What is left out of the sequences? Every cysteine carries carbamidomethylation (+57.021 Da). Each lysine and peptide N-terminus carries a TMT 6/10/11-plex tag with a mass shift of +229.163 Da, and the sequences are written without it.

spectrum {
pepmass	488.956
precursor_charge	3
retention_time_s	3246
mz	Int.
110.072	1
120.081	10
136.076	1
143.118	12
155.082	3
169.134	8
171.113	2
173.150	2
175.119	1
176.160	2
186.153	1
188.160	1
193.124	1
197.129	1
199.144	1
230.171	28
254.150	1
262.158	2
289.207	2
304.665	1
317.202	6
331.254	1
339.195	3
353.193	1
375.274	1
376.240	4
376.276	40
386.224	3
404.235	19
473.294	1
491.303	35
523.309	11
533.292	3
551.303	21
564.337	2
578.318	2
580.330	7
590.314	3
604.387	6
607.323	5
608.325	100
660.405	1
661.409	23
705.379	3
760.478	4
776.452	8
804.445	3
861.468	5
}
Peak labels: y(1) at 376.276, y(2) at 491.303, y(3) at 604.387, y(4) at 661.409, y(5) at 760.478, b(1) at 317.202, b(2) at 404.235, b(3) at 551.303, b(4) at 608.325, b(5) at 705.379, b(6) at 804.445, b(7) at 861.468, y(2)-H2O at 473.294, b(2)-H2O at 386.224, b(3)-H2O at 533.292, b(4)-H2O at 590.314, a(1) at 289.207, a(2) at 376.240, a(3) at 523.309, a(4) at 580.330, a(6) at 776.452, int(GL-CO) at 143.118, int(GP) at 155.082, int(PV-CO) at 169.134, int(GL) at 171.113, int(PV) at 197.129, int(GPV) at 254.150, immonium F at 120.081, whole tag at 230.171
Rank 1: SSFGPVGLDK, 99%
Chemical formula: C61[13C]8H111N13[15N]2O19 | Calculated mass: 1463.8390 Da | Intensity explained: 92% | Cleavages seen: 9 of 9 | Stretches of unproven order: none

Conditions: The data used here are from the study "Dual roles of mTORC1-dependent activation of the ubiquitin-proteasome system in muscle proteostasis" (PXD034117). Sample origin: Mus musculus. The sample: material: skeletal muscle. Protease for the digest: trypsin. Measurements were performed with Q Exactive HF as the instrument.